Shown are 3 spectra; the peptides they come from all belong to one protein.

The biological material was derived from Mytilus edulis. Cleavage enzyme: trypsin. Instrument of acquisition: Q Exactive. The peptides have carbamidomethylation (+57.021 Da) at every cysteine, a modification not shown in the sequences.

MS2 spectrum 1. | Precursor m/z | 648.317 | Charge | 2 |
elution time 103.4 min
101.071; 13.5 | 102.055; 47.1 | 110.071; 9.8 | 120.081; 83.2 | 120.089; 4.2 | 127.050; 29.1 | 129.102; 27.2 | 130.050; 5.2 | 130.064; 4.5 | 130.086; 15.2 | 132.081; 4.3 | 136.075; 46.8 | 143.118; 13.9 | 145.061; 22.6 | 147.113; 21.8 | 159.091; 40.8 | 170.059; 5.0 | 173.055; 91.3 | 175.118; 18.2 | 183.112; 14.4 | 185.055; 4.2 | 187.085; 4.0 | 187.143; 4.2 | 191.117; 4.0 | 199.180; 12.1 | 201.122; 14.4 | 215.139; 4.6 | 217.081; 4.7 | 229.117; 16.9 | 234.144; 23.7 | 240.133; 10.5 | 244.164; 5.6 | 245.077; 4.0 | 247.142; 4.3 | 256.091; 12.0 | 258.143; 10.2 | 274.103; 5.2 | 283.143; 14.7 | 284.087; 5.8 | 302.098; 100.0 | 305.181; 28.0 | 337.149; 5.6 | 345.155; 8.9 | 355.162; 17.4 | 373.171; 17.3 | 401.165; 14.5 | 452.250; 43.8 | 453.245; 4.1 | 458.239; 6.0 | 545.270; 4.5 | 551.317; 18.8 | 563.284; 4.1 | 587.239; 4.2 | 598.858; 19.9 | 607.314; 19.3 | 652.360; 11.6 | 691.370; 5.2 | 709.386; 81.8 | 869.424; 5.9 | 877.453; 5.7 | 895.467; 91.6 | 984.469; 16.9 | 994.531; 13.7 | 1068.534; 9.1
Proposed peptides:
1. GDEVWGTVFASK [0.99]
Identified fragments:
101.071; 13.5 "?" | 102.055; 47.1 "E immonium" | 110.071; 9.8 "?" | 120.081; 83.2 "F immonium" | 120.089; 4.2 "?" | 127.050; 29.1 "?" | 129.102; 27.2 "y1-H2O" | 130.050; 5.2 "?" | 130.064; 4.5 "?" | 130.086; 15.2 "y1-NH3" | 132.081; 4.3 "?" | 136.075; 46.8 "?" | 143.118; 13.9 "?" | 145.061; 22.6 "a2" | 147.113; 21.8 "y1" | 159.091; 40.8 "W immonium" | 170.059; 5.0 "?" | 173.055; 91.3 "b2" | 175.118; 18.2 "?" | 183.112; 14.4 "internal TV-H2O" | 185.055; 4.2 "?" | 187.085; 4.0 "?" | 187.143; 4.2 "?" | 191.117; 4.0 "?" | 199.180; 12.1 "?" | 201.122; 14.4 "internal TV" | 215.139; 4.6 "?" | 217.081; 4.7 "internal DE-CO" | 229.117; 16.9 "internal EV" | 234.144; 23.7 "y2" | 240.133; 10.5 "internal GTV-H2O" | 244.164; 5.6 "?" | 245.077; 4.0 "internal DE" | 247.142; 4.3 "internal VF" | 256.091; 12.0 "?" | 258.143; 10.2 "internal GTV" | 274.103; 5.2 "a3" | 283.143; 14.7 "?" | 284.087; 5.8 "b3-H2O" | 302.098; 100.0 "b3" | 305.181; 28.0 "y3" | 337.149; 5.6 "?" | 345.155; 8.9 "internal WGT" | 355.162; 17.4 "?" | 373.171; 17.3 "a4" | 401.165; 14.5 "b4" | 452.250; 43.8 "y4" | 453.245; 4.1 "?" | 458.239; 6.0 "?" | 545.270; 4.5 "?" | 551.317; 18.8 "y5" | 563.284; 4.1 "?" | 587.239; 4.2 "b5" | 598.858; 19.9 "?" | 607.314; 19.3 "?" | 652.360; 11.6 "y6" | 691.370; 5.2 "y7-H2O" | 709.386; 81.8 "y7" | 869.424; 5.9 "?" | 877.453; 5.7 "y8-H2O" | 895.467; 91.6 "y8" | 984.469; 16.9 "?" | 994.531; 13.7 "y9" | 1068.534; 9.1 "?"

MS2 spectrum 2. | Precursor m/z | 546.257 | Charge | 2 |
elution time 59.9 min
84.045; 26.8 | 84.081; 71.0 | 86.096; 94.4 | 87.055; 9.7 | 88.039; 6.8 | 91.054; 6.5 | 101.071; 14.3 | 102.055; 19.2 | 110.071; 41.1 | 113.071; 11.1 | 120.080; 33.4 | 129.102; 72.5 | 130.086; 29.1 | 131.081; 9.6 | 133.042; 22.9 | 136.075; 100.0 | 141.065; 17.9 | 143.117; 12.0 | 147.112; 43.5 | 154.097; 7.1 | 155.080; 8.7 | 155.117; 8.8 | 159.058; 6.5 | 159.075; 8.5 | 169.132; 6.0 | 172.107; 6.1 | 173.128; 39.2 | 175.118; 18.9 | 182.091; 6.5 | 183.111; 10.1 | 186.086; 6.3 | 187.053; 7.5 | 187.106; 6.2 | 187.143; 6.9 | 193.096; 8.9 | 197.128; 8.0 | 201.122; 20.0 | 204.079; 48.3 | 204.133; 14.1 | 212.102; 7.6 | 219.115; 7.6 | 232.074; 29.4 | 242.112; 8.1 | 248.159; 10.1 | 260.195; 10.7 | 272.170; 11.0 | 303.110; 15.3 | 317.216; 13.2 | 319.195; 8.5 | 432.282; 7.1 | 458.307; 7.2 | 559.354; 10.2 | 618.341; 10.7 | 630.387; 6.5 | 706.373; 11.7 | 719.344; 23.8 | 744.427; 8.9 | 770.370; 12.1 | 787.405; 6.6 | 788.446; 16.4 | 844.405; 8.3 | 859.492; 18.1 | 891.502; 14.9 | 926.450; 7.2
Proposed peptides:
1. TGYSM[+15.9949]EFLK [0.99]
Identified fragments:
84.045; 26.8 "E-H2O immonium" | 84.081; 71.0 "K-NH3 immonium" | 86.096; 94.4 "L/I immonium" | 87.055; 9.7 "?" | 88.039; 6.8 "?" | 91.054; 6.5 "?" | 101.071; 14.3 "?" | 102.055; 19.2 "E immonium" | 110.071; 41.1 "?" | 113.071; 11.1 "?" | 120.080; 33.4 "F immonium" | 129.102; 72.5 "y1-H2O" | 130.086; 29.1 "y1-NH3" | 131.081; 9.6 "a2" | 133.042; 22.9 "?" | 136.075; 100.0 "Y immonium" | 141.065; 17.9 "b2-H2O" | 143.117; 12.0 "?" | 147.112; 43.5 "y1" | 154.097; 7.1 "?" | 155.080; 8.7 "?" | 155.117; 8.8 "?" | 159.058; 6.5 "?" | 159.075; 8.5 "b2" | 169.132; 6.0 "?" | 172.107; 6.1 "?" | 173.128; 39.2 "?" | 175.118; 18.9 "?" | 182.091; 6.5 "?" | 183.111; 10.1 "?" | 186.086; 6.3 "?" | 187.053; 7.5 "?" | 187.106; 6.2 "?" | 187.143; 6.9 "?" | 193.096; 8.9 "?" | 197.128; 8.0 "?" | 201.122; 20.0 "?" | 204.079; 48.3 "?" | 204.133; 14.1 "?" | 212.102; 7.6 "?" | 219.115; 7.6 "?" | 232.074; 29.4 "?" | 242.112; 8.1 "?" | 248.159; 10.1 "?" | 260.195; 10.7 "y2" | 272.170; 11.0 "?" | 303.110; 15.3 "?" | 317.216; 13.2 "?" | 319.195; 8.5 "?" | 432.282; 7.1 "?" | 458.307; 7.2 "?" | 559.354; 10.2 "?" | 618.341; 10.7 "?" | 630.387; 6.5 "?" | 706.373; 11.7 "y6-CH4SO" | 719.344; 23.8 "?" | 744.427; 8.9 "?" | 770.370; 12.1 "y6" | 787.405; 6.6 "?" | 788.446; 16.4 "?" | 844.405; 8.3 "?" | 859.492; 18.1 "?" | 891.502; 14.9 "?" | 926.450; 7.2 "?"

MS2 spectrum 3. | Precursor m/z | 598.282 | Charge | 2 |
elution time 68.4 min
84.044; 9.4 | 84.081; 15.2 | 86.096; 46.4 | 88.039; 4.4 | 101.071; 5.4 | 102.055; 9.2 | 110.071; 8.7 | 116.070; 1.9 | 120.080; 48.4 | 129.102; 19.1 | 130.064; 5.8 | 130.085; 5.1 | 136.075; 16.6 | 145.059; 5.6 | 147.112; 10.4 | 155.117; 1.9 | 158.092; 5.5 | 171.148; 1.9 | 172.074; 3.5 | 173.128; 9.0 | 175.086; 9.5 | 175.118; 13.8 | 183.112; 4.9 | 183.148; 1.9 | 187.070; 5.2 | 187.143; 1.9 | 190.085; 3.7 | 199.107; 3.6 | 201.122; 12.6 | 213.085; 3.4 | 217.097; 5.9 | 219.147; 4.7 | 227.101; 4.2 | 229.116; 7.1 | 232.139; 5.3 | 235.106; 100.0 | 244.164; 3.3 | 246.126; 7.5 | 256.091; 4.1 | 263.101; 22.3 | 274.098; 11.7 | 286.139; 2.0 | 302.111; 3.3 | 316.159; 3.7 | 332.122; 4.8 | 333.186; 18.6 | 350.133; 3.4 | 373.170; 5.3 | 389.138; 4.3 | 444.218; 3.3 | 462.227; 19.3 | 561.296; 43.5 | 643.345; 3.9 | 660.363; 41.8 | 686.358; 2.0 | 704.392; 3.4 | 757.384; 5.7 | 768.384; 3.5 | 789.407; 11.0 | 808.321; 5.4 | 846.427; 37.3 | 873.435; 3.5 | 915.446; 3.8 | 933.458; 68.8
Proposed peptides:
1. DFSGEVVETGR [0.99]
Identified fragments:
84.044; 9.4 "E-H2O immonium" | 84.081; 15.2 "?" | 86.096; 46.4 "?" | 88.039; 4.4 "a1" | 101.071; 5.4 "?" | 102.055; 9.2 "E immonium" | 110.071; 8.7 "?" | 116.070; 1.9 "?" | 120.080; 48.4 "F immonium" | 129.102; 19.1 "?" | 130.064; 5.8 "?" | 130.085; 5.1 "?" | 136.075; 16.6 "?" | 145.059; 5.6 "internal SG" | 147.112; 10.4 "?" | 155.117; 1.9 "?" | 158.092; 5.5 "y1-NH3" | 171.148; 1.9 "?" | 172.074; 3.5 "?" | 173.128; 9.0 "?" | 175.086; 9.5 "?" | 175.118; 13.8 "y1" | 183.112; 4.9 "?" | 183.148; 1.9 "?" | 187.070; 5.2 "internal GE" | 187.143; 1.9 "?" | 190.085; 3.7 "?" | 199.107; 3.6 "?" | 201.122; 12.6 "internal EV-CO" | 213.085; 3.4 "?" | 217.097; 5.9 "?" | 219.147; 4.7 "?" | 227.101; 4.2 "?" | 229.116; 7.1 "internal EV" | 232.139; 5.3 "y2" | 235.106; 100.0 "a2" | 244.164; 3.3 "?" | 246.126; 7.5 "?" | 256.091; 4.1 "?" | 263.101; 22.3 "b2" | 274.098; 11.7 "?" | 286.139; 2.0 "internal GEV" | 302.111; 3.3 "?" | 316.159; 3.7 "y3-NH3" | 332.122; 4.8 "b3-H2O" | 333.186; 18.6 "y3" | 350.133; 3.4 "b3" | 373.170; 5.3 "internal SGEV" | 389.138; 4.3 "?" | 444.218; 3.3 "y4-H2O" | 462.227; 19.3 "y4" | 561.296; 43.5 "y5" | 643.345; 3.9 "?" | 660.363; 41.8 "y6" | 686.358; 2.0 "?" | 704.392; 3.4 "?" | 757.384; 5.7 "?" | 768.384; 3.5 "?" | 789.407; 11.0 "y7" | 808.321; 5.4 "?" | 846.427; 37.3 "y8" | 873.435; 3.5 "?" | 915.446; 3.8 "y9-H2O" | 933.458; 68.8 "y9"

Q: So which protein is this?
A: NAD(P)H oxidoreductase RTN4IP1, mitochondrial (MEDL_58556, A0A8S3UJP3).

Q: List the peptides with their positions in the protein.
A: DFSGEVVETGR (138-148), GDEVWGTVFASK (156-167), TGYSMEFLK (298-306).

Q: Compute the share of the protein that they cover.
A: 32 of the 417 residues, or 8%.